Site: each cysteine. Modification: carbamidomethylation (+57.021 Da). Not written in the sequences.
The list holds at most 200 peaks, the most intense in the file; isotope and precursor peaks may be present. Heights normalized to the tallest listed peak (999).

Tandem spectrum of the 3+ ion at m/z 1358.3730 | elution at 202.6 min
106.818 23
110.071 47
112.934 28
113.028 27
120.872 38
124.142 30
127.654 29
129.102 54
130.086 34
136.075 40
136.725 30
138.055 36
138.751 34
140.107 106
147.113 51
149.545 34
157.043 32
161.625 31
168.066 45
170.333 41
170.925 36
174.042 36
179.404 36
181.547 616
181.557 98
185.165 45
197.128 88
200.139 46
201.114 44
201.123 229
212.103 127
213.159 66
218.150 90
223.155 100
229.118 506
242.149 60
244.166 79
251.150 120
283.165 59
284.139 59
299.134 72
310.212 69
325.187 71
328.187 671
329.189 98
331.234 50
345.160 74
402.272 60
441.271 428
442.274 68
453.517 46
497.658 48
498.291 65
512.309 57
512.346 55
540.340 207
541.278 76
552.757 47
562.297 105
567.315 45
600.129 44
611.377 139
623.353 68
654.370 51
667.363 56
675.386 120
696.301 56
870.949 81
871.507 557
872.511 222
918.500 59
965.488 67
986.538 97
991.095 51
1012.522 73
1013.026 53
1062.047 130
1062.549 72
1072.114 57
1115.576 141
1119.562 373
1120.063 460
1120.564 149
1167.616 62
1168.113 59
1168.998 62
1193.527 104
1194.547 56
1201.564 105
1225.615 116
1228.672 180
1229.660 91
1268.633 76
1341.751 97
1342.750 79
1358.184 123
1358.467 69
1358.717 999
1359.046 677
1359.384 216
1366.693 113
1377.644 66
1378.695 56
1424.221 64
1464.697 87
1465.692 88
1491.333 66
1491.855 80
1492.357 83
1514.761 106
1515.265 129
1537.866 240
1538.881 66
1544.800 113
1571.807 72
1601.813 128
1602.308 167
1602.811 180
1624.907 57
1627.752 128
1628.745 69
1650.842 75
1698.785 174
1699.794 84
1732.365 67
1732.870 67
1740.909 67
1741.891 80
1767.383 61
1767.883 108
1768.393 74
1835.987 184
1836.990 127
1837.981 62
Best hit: DIVLVAYSALGSHREEPWVDPNSPVLLEDPVLCALAK [99%]
Elemental formula: C184H290N46O56S
Calculated monoisotopic mass: 4072.0980 Da
Precursor mass error: -0.2 ppm
Bond coverage: 23 of 36
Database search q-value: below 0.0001
Order not shown by the fragments: D1-I2, Y7-L10, G11-E16, P17-W18, P21-N22, P24-V25, P30-V31
Labelled peaks: 110.071 [imm H] | 129.102 [y1-H2O] | 130.086 [y1-NH3] | 136.075 [imm Y] | 147.113 [y1] | 185.165 [internal-IV-CO] | 197.128 [internal-PV] | 200.139 [y2-H2O] | 201.123 [a2] | 212.103 [internal-PN] | 213.159 [internal-IV] | 218.150 [y2] | 229.118 [b2] | 242.149 [internal-ALG] | 284.139 [internal-PW] | 299.134 [internal-PNS] | 310.212 [internal-PVL] | 328.187 [b3] | 329.189 [b3 isotope] | 331.234 [y3] | 345.160 [internal-LCA] | 402.272 [y4] | 441.271 [b4] | 442.274 [b4 isotope] | 512.346 [a5] | 540.340 [b5] | 541.278 [internal-PVLCA] | 562.297 [y5] | 611.377 [b6] | 667.363 [internal-PVLLED] | 675.386 [y6] | 870.949 [b16++] | 871.507 [y8] | 872.511 [y8 isotope] | 918.500 [y17++] | 986.538 [y9] | 1012.522 [b18++] | 1013.026 [b18++ isotope] | 1062.047 [b19++] | 1062.549 [b19++ isotope] | 1115.576 [y10] | 1119.562 [b20++] | 1120.063 [b20++ isotope] | 1120.564 [b20++ 2nd isotope] | 1228.672 [y11] | 1268.633 [b23++] | 1341.751 [y12] | 1342.750 [y12 isotope] | 1366.693 [b25++] | 1514.761 [y27++] | 1515.265 [y27++ isotope] | 1537.866 [y14] | 1538.881 [y14 isotope] | 1601.813 [b29++] | 1602.308 [b29++ isotope] | 1602.811 [b29++ 2nd isotope] | 1624.907 [y15] | 1740.909 [b16] | 1767.383 [y32++] | 1767.883 [y32++ isotope] | 1768.393 [y32++ 2nd isotope] | 1835.987 [y17] | 1836.990 [y17 isotope] | 1837.981 [y17 2nd isotope]

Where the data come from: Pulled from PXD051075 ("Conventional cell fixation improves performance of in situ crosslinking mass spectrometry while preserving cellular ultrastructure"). Species in the dataset: Escherichia coli and Homo sapiens. Sample conditions: strain: A549; material: cells; treatment: no fixation; dose: 1 mM labeling reagent; time: 30 min labeling; medium: Ham's F-12K with 10% FBS. The proteins had been digested by trypsin. Peptides were fragmented with HCD and the spectra were recorded on Orbitrap Eclipse.